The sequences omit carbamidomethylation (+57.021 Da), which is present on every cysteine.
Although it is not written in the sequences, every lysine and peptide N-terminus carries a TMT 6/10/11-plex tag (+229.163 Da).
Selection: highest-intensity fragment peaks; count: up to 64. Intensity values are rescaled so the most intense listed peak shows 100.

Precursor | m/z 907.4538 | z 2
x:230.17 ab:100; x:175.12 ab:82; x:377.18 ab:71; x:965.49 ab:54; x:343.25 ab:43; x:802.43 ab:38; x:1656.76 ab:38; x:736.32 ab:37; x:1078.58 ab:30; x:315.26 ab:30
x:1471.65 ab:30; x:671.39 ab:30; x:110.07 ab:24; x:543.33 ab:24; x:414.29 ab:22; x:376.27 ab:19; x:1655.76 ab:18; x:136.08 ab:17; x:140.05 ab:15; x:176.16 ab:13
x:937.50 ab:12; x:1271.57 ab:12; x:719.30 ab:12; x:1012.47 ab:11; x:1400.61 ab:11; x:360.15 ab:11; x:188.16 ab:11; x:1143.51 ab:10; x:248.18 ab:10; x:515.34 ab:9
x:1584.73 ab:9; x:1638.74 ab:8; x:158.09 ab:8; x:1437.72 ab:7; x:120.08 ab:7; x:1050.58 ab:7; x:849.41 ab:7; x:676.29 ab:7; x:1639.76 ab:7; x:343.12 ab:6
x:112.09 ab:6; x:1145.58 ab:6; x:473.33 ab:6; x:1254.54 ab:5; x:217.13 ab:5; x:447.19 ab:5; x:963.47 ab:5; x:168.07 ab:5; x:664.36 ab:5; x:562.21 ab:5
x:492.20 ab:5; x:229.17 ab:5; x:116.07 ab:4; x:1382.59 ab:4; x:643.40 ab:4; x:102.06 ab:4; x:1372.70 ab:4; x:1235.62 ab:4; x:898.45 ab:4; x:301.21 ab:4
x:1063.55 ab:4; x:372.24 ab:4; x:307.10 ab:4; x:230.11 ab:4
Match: IAEQMYIPFDSDR (almost certain)
Modifications: only the fixed ones; Molecular formula: C78[13C]4H125N18[15N]O25S; Theoretical neutral mass: 1812.8919 Da; Error: +0.6 ppm; Bond coverage: 10 of 12; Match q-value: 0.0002; Source protein: Protein-glucosylgalactosylhydroxylysine glucosidase (NEMVEDRAFT_v1g245466, A7SIA7); Protein's organism: Nematostella vectensis
Peak labels:
102.06: imm(E)
112.09: imm(R-NH3)
120.08: imm(F)
136.08: imm(Y)
158.09: y1-NH3
175.12: y1
230.17: whole tag
315.26: a1
343.25: b1
360.15: y3-NH3
377.18: y3
414.29: b2
447.19: int PFDS
492.20: y4
515.34: a3
543.33: b3
562.21: int PFDSD
643.40: a4
671.39: b4
719.30: y6-NH3
736.32: y6
802.43: b5
849.41: y7
898.45: p-H2O^2
937.50: a6
965.49: b6
1012.47: y8
1050.58: a7
1078.58: b7
1143.51: y9
1254.54: y10-NH3
1271.57: y10
1400.61: y11
1437.72: b10
1471.65: y12

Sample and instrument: The sample under study is from Nematostella vectensis. Recorded for this sample: material: decellularized mesoglea (extracellular matrix). The protein sample was treated with trypsin for digestion. MS/MS acquired on Q Exactive.